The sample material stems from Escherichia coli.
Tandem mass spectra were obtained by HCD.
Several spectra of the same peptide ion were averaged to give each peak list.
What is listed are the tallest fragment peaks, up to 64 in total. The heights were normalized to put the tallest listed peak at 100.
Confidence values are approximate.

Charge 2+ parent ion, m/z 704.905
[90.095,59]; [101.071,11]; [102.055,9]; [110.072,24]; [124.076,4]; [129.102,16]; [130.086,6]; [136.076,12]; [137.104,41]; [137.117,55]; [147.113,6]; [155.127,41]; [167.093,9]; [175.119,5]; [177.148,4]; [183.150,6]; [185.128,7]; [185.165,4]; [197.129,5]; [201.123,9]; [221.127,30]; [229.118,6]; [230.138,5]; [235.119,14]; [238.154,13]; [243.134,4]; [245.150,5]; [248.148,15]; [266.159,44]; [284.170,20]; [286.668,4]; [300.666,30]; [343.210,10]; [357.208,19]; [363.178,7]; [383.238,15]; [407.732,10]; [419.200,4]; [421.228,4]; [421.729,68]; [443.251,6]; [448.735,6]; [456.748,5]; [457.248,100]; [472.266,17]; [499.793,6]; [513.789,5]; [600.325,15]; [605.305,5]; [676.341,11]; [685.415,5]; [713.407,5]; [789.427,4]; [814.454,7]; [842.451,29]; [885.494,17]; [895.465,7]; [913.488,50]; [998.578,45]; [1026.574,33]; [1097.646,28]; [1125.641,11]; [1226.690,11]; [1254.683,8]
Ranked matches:
  AR(+10)PHQLEAIVEK(+8): 0.99
Modified residues: a heavy SILAC label on R2 and a heavy SILAC label on K12; Cleavages seen: 9 of 11; From protein: Exodeoxyribonuclease III (xthA, P09030); Position in protein: 13-24; Protein's organism: Escherichia coli; Order not fixed by the main ion series: A1-R2, P3-H4
Identified fragments: 457.248 b8++; 421.729 b7++; 137.117 y1-H2O; 913.488 b8; 998.578 a9; 266.159 y2-H2O; 155.127 y1; 1026.574 b9; 221.127 b2-NH3; 842.451 b7; 1097.646 a10; 110.072 immonium H; 284.170 y2; 357.208 b6++; 472.266 b4; 885.494 a8; 383.238 y3; 600.325 b5; 235.119 int. PH; 238.154 b2; 1125.641 b10; 1226.690 a11; 101.071 immonium Q; 676.341 int. PHQLEA; 102.055 immonium E; 201.123 int. VE-CO; 1254.683 b11; 363.178 int. PHQ; 814.454 a7; 185.128 int. AI; 229.118 int. VE; 448.735 b8-NH3++; 605.305 int. PHQLE; 513.789 b9++; 685.415 a6; 713.407 b6; 243.134 int. LE